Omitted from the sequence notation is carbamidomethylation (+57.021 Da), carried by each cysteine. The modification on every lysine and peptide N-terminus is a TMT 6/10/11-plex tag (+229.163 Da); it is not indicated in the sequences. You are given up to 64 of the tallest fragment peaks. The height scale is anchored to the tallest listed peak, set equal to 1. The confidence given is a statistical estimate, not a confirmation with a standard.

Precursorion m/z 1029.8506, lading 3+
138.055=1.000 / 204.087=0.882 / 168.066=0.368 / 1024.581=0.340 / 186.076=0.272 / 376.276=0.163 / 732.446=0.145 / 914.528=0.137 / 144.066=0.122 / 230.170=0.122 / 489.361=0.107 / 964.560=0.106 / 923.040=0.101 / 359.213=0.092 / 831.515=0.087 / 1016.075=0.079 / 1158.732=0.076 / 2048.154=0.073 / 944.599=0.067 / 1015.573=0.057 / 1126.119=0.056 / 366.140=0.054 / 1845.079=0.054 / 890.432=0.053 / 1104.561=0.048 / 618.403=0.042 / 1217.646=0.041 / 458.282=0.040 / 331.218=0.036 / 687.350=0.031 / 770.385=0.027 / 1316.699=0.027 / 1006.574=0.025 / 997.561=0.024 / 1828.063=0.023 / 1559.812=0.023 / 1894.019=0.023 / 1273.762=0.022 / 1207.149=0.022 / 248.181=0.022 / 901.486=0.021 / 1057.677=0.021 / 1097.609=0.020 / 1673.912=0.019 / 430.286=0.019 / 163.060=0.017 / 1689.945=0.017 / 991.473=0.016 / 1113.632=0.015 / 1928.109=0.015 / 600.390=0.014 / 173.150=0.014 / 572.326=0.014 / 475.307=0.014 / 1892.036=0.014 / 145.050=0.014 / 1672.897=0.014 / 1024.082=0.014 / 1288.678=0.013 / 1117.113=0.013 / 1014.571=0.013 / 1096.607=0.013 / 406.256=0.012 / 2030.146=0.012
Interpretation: EVN(+1241.45)DTLLVNELK at M+1
How sure: 90%
Modifications: an N-glycan of composition HexNAc3Hex3Fuc1 on N3 | Chemical formula: C124[13C]8H222N20[15N]2O60 | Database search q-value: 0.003 | From protein: Periostin (POSTN, Q15063) | Protein's organism: Homo sapiens | Precursor neutral mass: 3086.530 Da (M+1 peak)
Annotated peaks:
138.055=1.000 "oxonium HexNAc fragment" / 204.087=0.882 "oxonium HexNAc" / 168.066=0.368 "oxonium HexNAc-2H2O" / 1024.581=0.340 "Y1++" / 186.076=0.272 "oxonium HexNAc-H2O" / 376.276=0.163 "y1" / 732.446=0.145 "y4" / 914.528=0.137 "none" / 144.066=0.122 "oxonium HexNAc fragment" / 230.170=0.122 "tag ion" / 489.361=0.107 "y2" / 964.560=0.106 "none" / 923.040=0.101 "Y0++" / 359.213=0.092 "b1" / 831.515=0.087 "y5" / 1016.075=0.079 "none" / 1158.732=0.076 "y8" / 2048.154=0.073 "Y1" / 944.599=0.067 "y6" / 1015.573=0.057 "b7 isotope" / 1126.119=0.056 "Y2++" / 366.140=0.054 "oxonium HexHexNAc" / 1845.079=0.054 "Y0" / 890.432=0.053 "none" / 1104.561=0.048 "none" / 618.403=0.042 "y3" / 1217.646=0.041 "none" / 458.282=0.040 "b2" / 331.218=0.036 "a1" / 687.350=0.031 "b4" / 770.385=0.027 "b5-H2O" / 1316.699=0.027 "none" / 1006.574=0.025 "none" / 997.561=0.024 "none" / 1828.063=0.023 "none" / 1559.812=0.023 "none" / 1894.019=0.023 "none" / 1273.762=0.022 "y9" / 1207.149=0.022 "Y3++" / 248.181=0.022 "none" / 901.486=0.021 "b6" / 1057.677=0.021 "y7" / 1097.609=0.020 "Y1+Fuc++" / 1673.912=0.019 "none" / 430.286=0.019 "a2" / 163.060=0.017 "none" / 1689.945=0.017 "none" / 991.473=0.016 "none" / 1113.632=0.015 "b8" / 1928.109=0.015 "none" / 600.390=0.014 "y3-H2O" / 173.150=0.014 "none" / 572.326=0.014 "b3" / 475.307=0.014 "none" / 1892.036=0.014 "none" / 145.050=0.014 "none" / 1672.897=0.014 "none" / 1024.082=0.014 "none" / 1288.678=0.013 "none" / 1117.113=0.013 "none" / 1014.571=0.013 "b7" / 1096.607=0.013 "b8-NH3" / 406.256=0.012 "none" / 2030.146=0.012 "none"

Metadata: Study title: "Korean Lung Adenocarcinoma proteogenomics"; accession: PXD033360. The sample under study is from Homo sapiens. Conditions of this sample: material: lung tissue; clinical group: never-smoker lung adenocarcinoma without EGFR or ALK alteration; extract: tryptic peptides, high-pH reversed-phase fraction, global proteome; fraction: 4. Proteolytic enzyme: trypsin. Precursors were fragmented using HCD; instrument: Q Exactive.